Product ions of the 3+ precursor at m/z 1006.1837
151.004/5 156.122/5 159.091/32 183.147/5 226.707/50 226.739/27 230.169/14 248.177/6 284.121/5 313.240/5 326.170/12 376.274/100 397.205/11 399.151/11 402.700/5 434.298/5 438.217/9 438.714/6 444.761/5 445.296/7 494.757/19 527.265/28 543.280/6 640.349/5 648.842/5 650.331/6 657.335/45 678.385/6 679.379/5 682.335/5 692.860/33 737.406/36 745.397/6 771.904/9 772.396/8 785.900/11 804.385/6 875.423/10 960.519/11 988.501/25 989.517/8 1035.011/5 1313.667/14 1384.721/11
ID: [TMT6plex]-RC[Carbamidomethyl]EEAIPLDAWVPADDVLPLC[Trioxidation]K[TMT6plex] (prob. 90%)
Theoretical neutral mass: 3015.5451 Da
Cleavages seen: 11 of 21
Marked peaks:
151.004/5 [?] 156.122/5 [?] 159.091/32 [imm W] 183.147/5 [?] 226.707/50 [?] 226.739/27 [?] 230.169/14 [tag ion] 248.177/6 [?] 284.121/5 [int. PAD] 313.240/5 [?] 326.170/12 [int. PLD] 376.274/100 [y(1)] 397.205/11 [int. PLDA] 399.151/11 [int. PADD] 402.700/5 [b(4)^2] 434.298/5 [?] 438.217/9 [b(5)^2] 438.714/6 [b(5)^2 iso1] 444.761/5 [?] 445.296/7 [?] 494.757/19 [b(6)^2] 527.265/28 [y(2)] 543.280/6 [b(7)^2] 640.349/5 [y(3)] 648.842/5 [b(9)-NH3^2] 650.331/6 [?] 657.335/45 [b(9)^2] 678.385/6 [?] 679.379/5 [?] 682.335/5 [?] 692.860/33 [b(10)^2] 737.406/36 [y(4)] 745.397/6 [?] 771.904/9 [?] 772.396/8 [?] 785.900/11 [b(11)^2] 804.385/6 [b(4)] 875.423/10 [b(5)] 960.519/11 [a(6)] 988.501/25 [b(6)] 989.517/8 [b(6) iso1] 1035.011/5 [?] 1313.667/14 [b(9)] 1384.721/11 [b(10)]

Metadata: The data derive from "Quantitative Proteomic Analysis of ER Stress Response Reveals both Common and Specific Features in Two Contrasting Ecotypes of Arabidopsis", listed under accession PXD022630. Sampled organism(s): Arabidopsis thaliana. Recorded for this sample: material: whole seedlings. The peptides come from proteins digested with trypsin. Fragmentation was carried out by HCD, with Q Exactive as the instrument.